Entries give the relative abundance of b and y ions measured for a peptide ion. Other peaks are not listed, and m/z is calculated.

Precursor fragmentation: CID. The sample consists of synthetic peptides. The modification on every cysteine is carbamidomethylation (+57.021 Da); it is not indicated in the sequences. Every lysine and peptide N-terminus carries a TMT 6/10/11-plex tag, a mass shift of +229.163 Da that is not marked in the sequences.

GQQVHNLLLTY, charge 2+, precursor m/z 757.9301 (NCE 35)
283.129; 10 <y(2)>
390.222; 40 <b(5)²⁺>
447.243; 240 <b(6)²⁺>
503.785; 600 <b(7)²⁺>
543.309; 20 <b(3)>
560.327; 1000 <b(8)²⁺>
616.869; 720 <b(9)²⁺>
642.377; 80 <b(4)>
667.393; 240 <b(10)²⁺>
736.424; 20 <y(6)>
779.436; 70 <b(5)>
873.483; 30 <y(7)>
893.479; 40 <b(6)>
1006.563; 60 <b(7)>
1119.647; 40 <b(8)>
1232.731; 10 <b(9)>

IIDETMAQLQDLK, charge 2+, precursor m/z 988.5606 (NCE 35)
343.254; 183 <b(1)>
376.276; 256 <y(1)>
456.338; 195 <b(2)>
489.360; 805 <y(2)>
571.365; 878 <b(3)>
604.387; 207 <y(3)>
700.408; 305 <b(4)>
703.382; 24 <y(10)²⁺>
732.445; 256 <y(4)>
760.895; 24 <y(11)²⁺>
801.456; 268 <b(5)>
817.437; 12 <y(12)²⁺>
845.529; 366 <y(5)>
932.496; 366 <b(6)>
973.588; 159 <y(6)>
1003.533; 293 <b(7)>
1044.625; 402 <y(7)>
1131.592; 427 <b(8)>
1175.666; 256 <y(8)>
1244.676; 268 <b(9)>
1276.713; 342 <y(9)>
1372.734; 232 <b(10)>
1405.756; 829 <y(10)>
1487.761; 1000 <b(11)>
1520.783; 378 <y(11)>
1600.845; 268 <b(12)>
1633.867; 402 <y(12)>

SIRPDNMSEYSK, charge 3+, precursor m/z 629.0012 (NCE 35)
293.697; 50 <b(3)²⁺>
317.202; 20 <b(1)>
376.276; 100 <y(1)>
399.737; 1000 <b(5)²⁺>
430.286; 30 <b(2)>
456.759; 80 <b(6)²⁺>
463.308; 170 <y(2)>
522.279; 40 <b(7)²⁺>
544.268; 30 <y(7)²⁺>
565.795; 70 <b(8)²⁺>
586.387; 20 <b(3)>
601.782; 10 <y(8)²⁺>
650.308; 10 <y(9)²⁺>
711.848; 70 <b(10)²⁺>
755.414; 100 <y(4)>
784.901; 20 <y(11)²⁺>
798.467; 40 <b(5)>
842.446; 110 <y(5)>
973.486; 30 <y(6)>
1087.529; 270 <y(7)>
1259.625; 10 <b(9)>
1299.609; 10 <y(9)>